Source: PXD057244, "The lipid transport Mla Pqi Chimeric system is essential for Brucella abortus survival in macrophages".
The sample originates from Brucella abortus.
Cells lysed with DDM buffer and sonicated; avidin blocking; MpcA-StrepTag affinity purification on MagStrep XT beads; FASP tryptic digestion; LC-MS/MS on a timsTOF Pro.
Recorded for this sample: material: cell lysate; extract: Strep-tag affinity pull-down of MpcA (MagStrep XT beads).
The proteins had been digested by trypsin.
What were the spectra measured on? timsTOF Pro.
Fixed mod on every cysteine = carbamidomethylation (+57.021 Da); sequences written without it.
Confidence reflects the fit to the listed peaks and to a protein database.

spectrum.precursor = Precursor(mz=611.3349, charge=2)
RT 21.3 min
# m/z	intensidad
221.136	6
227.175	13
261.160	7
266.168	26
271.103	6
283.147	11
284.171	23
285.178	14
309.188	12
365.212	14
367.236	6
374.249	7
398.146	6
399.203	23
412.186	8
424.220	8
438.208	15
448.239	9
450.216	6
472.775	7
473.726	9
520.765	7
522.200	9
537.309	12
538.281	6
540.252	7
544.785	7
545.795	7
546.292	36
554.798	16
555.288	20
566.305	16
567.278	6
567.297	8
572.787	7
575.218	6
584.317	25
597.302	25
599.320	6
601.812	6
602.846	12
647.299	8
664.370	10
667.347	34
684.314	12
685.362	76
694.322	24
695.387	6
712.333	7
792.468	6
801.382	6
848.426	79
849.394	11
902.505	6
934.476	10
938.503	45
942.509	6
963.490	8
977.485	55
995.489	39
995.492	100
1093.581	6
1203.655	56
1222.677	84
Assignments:
b2 227.175
internal LF 261.160
y2 284.171
b3 374.249
y3 399.203
internal FYT 412.186
internal GKN[Deamidated]H 438.208
b4 537.309
b9++ 538.281
y9-H2O++ 545.795
y9++ 554.798
y5-NH3 567.297
y5 584.317
y6-H2O 667.347
y6 685.362
b6 695.387
y7 848.426
b8 938.503
y8-H2O 977.485
y8 995.492
Assignment: ILFYTGKN[Deamidated]HK [0.99]
Chemical formula: C58H88N14O15
Precursor mass error: -0.1 ppm
Intensity explained: 48%
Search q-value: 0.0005
Source protein: Elongation factor G (fusA, Q57CQ5)
Species: Brucella abortus
Order taken from the database: none